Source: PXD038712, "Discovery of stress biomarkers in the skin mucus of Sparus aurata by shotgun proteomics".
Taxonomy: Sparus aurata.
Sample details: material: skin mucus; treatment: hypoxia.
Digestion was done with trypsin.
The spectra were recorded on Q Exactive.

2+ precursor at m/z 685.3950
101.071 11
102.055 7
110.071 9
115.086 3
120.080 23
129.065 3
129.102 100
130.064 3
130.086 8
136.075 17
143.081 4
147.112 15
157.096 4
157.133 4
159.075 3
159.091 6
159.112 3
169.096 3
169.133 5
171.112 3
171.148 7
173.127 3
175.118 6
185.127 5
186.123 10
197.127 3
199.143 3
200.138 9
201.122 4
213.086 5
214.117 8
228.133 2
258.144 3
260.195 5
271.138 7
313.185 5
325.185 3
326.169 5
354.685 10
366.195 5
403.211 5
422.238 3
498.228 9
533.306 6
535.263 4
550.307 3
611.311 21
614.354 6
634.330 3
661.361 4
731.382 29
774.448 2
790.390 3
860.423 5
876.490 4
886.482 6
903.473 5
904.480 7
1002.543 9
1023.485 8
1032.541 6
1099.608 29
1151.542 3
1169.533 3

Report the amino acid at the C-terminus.
Lysine, symbol K.

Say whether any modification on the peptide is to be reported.
No, nothing to report.

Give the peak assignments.
147.112 → y1
260.195 → y2
533.306 → y4
661.361 → y5
774.448 → y6
1099.608 → y9
550.307 → y9++
614.354 → y10++
143.081 → b2
129.102 → y1-H2O
130.086 → y1-NH3
115.086 → a2
101.071 → immonium Q
159.091 → immonium W

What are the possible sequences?
AAKPDLIQSWIK [99%]
Likely interfering peptide: GVNVVLNSLAEEK (2+), giving b2 157.096, b3 271.138, y7 790.390, y8 903.473, y9 1002.543